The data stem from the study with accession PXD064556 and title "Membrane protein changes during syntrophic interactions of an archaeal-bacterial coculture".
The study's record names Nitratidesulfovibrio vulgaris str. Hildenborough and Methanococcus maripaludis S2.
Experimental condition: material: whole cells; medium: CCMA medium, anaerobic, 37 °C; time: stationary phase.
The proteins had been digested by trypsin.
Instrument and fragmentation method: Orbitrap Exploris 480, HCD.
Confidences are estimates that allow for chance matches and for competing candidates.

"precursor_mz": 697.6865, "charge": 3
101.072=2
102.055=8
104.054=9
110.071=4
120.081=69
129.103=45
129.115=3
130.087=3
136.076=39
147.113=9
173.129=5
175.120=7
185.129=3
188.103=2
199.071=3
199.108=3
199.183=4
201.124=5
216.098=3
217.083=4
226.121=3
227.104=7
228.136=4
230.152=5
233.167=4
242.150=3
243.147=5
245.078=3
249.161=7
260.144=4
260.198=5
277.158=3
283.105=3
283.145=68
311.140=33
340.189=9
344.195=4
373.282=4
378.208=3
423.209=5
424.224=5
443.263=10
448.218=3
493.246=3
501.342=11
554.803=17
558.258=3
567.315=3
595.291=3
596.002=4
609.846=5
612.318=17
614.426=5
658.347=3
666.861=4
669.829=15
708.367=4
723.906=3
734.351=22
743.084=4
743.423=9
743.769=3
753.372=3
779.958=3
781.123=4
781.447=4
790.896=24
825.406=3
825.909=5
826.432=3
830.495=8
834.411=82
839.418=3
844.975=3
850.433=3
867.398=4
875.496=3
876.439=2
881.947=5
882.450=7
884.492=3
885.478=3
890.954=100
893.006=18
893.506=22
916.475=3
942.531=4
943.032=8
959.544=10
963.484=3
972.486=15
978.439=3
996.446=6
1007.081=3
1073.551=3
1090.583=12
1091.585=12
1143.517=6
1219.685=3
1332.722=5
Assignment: FYLSLEDDLMRLFGSER [99%]
Elemental formula: C94H143N23O29S; Theoretical neutral mass: 2090.0143 Da; Mass error: +11.2 ppm; Backbone bonds with an ion: 12 of 16; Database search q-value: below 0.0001; Order not shown by the fragments: L9-R11, G14-E16
Assigned peaks:
175.120  y1
448.218  y4
595.291  y5
708.367  y6
554.803  y9++
612.318  y10++
669.829  y11++
734.351  y12++
790.896  y13++
834.411  y14++
890.954  y15++
972.486  y16++
311.140  b2
424.224  b3
216.098  y4-NH3++
1090.583  y9-H2O
825.406  y14-H2O++
881.947  y15-H2O++
963.484  y16-H2O++
493.246  b4-H2O
283.145  a2
173.129  internal LS-CO
199.071  internal SE-H2O
201.124  internal LS
217.083  internal SE
245.078  internal ED
249.161  internal YL-CO
277.158  internal YL
102.055  Imm-E
104.054  Imm-M
120.081  Imm-F
129.115  Imm-R
136.076  Imm-Y
825.909  y14-H2O++ iso1
882.450  y15-H2O++ iso1
1091.585  y9-H2O iso1
Probable co-eluting peptide: MKYLTDDEFINTKVPEIINKMESELGALIK (5+), giving y1 147.113, b2 260.144, y2 260.198, y3 373.282, b3 423.209, y5 501.342, y6 614.426, b7 867.398, y9 959.544, b8 996.446, y12 1332.722